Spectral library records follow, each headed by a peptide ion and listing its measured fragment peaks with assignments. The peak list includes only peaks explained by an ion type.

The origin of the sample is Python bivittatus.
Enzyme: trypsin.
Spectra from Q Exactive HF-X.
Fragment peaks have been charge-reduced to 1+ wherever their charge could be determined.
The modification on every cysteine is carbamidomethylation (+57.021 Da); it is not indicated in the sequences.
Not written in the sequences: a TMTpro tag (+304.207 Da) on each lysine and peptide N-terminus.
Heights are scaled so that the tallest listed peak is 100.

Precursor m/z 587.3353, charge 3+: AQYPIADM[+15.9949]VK
667.37(100) (b3)
504.31(58) (b2)
451.32(57) (y1)
136.08(31) (Imm-Y)
550.39(24) (y2)
639.38(17) (a3)
183.15(14) (internal-PI-CO)
819.49(14) (y5-CH4SO)
376.25(13) (b1)
764.43(13) (b4)
748.45(11) (y4-CH4SO)
397.21(10) (internal-PIAD)
877.51(10) (b5)
633.43(9) (y3-CH4SO)
263.07(8) (internal-DM[+15.9949])
334.11(7) (internal-ADM[+15.9949])
697.42(6) (y3)
883.49(6) (y5)
211.14(6) (internal-PI)
305.21(5) (intact tag)
812.45(5) (y4)
849.51(5) (a5)
476.32(3) (a2)
282.18(3) (internal-PIA)
1063.57(3) (b7)
348.26(3) (a1)
948.55(2) (b6)
650.35(2) (b3-NH3)
932.57(1) (y6-CH4SO)
1093.62(1) (y7)
544.24(1) (internal-PIADM[+15.9949])
Match confidence: very high

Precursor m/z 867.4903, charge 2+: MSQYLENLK
1733.97(100) (prec)
451.32(86) (y1)
305.21(39) (intact tag)
814.41(25) (b4)
1056.54(21) (b6)
436.26(20) (b1)
1170.58(18) (b7)
678.45(18) (y3)
927.49(17) (b5)
651.35(17) (b3)
564.40(16) (y2)
136.08(15) (Imm-Y)
1283.66(15) (b8)
357.18(12) (internal-LEN)
786.41(11) (a4)
523.29(10) (b2)
920.57(9) (y5)
1083.64(9) (y6)
1298.73(8) (y8)
408.26(7) (a1)
Match confidence: very high